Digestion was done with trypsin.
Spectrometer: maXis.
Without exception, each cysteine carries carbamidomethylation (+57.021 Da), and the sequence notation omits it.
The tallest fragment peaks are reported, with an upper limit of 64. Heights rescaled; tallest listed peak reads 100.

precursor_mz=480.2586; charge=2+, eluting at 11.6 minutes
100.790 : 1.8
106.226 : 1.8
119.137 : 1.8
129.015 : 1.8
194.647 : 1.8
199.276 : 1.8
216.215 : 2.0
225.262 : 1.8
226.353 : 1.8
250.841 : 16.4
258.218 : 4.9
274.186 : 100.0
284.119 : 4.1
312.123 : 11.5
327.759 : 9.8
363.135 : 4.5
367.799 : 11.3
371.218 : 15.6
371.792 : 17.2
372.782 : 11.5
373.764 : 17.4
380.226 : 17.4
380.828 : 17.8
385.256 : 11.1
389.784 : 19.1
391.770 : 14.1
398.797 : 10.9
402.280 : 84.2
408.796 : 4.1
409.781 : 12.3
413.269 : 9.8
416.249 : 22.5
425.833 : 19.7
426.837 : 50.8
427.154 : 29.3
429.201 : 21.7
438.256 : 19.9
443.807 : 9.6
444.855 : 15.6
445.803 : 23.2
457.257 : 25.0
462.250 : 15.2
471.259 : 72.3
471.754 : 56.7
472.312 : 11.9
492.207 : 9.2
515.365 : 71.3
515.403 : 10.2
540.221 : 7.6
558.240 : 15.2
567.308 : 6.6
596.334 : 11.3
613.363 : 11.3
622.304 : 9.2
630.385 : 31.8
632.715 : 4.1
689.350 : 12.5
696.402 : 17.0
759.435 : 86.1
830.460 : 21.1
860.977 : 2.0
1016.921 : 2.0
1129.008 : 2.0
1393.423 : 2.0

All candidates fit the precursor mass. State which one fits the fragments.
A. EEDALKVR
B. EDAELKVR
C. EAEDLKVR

Candidate C.

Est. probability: 99%
Peaks accounted for:
y2: 274.186
y3: 402.280
y4: 515.365
y5: 630.385
y6: 759.435
y6++: 380.226
y7: 830.460
b5: 558.240
y3-NH3: 385.256
y5-NH3: 613.363
y6-H2O++: 371.218
b3-H2O: 312.123
b5-H2O: 540.221
p-H2O++: 471.259
p-NH3++: 471.754